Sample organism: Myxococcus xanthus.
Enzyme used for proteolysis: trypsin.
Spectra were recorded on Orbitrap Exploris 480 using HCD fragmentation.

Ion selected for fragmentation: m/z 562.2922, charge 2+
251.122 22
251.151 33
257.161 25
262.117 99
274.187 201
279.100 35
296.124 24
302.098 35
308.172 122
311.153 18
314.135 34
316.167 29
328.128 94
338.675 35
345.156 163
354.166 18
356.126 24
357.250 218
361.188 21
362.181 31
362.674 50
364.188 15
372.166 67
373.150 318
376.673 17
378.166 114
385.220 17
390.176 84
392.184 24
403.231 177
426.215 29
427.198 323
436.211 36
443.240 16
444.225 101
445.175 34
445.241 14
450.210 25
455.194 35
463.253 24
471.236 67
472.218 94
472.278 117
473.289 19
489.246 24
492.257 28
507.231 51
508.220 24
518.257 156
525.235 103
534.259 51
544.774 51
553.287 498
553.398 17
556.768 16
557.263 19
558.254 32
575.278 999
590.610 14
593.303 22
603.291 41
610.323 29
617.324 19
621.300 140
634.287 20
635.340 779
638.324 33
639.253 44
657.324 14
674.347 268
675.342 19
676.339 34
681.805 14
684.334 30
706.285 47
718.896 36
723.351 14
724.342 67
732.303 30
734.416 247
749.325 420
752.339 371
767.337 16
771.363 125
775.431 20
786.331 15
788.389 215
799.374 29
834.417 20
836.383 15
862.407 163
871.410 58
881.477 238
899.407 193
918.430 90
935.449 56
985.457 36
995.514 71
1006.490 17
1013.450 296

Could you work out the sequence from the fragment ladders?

Precursor (2+) at m/z 562.2922: neutral mass 1122.570 Da.

y series, read from the C-terminus, starting from water plus a proton (19.018):
y 357.250: +338.232 = an unread stretch
y 472.278: +115.028 = D
y 635.340: +163.062 = Y
y 734.416: +99.076 = V
y 881.477: +147.061 = F
y 995.514: +114.037 = N
Mass difference, last y ion to MH+: 128.06 = Q

Here is the b series, read from the N-terminus and starting from a proton (1.007):
b 390.176: +389.169 = an unread stretch
b 489.246: +99.070 = V
b 767.337: +278.091 = perhaps D + Y, or F + M, or M + M(+15.99) (order unknown)
The gap from the last b ion to the whole peptide (MH+, less water) is 338.23, which corresponds to an unread stretch

These steps get as far as QNFVYD[gap 338.232], leaving the gaps open.

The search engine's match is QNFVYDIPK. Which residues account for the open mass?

338.232 Da is IPK, whose residues add up to 338.232.
The whole peptide comes to 1122.571 Da, against 1122.570 measured.

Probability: 99%
What each peak is: {"y3 +IPK": 357.250, "y4 +D": 472.278, "y5 +Y": 635.340, "y6 +V": 734.416, "y7 +F": 881.477, "y8 +N": 995.514, "b3 +QNF": 390.176, "b4 +V": 489.246, "b6 +YD": 767.337, "b3-H2O": 372.166, "b3-NH3": 373.150, "b4-H2O": 471.236, "b4-NH3": 472.218, "b6-H2O": 749.325, "b7-H2O": 862.407, "a3": 362.181, "precursor-H2O++": 553.287, "int(NFV)": 361.188, "int(VYD)": 378.166, "int(YDI)": 392.184, "int(FVYD)": 525.235}
Probable second peptide in the scan: IGHPSEMFNVGDEVR [z=3] - y2 274.187, b3 308.172, y3 403.231, b5 492.257, y4 518.257, y5 575.278, b6 621.300, y6 674.347, b7 752.339, y7 788.389, b8 899.407, b9 1013.450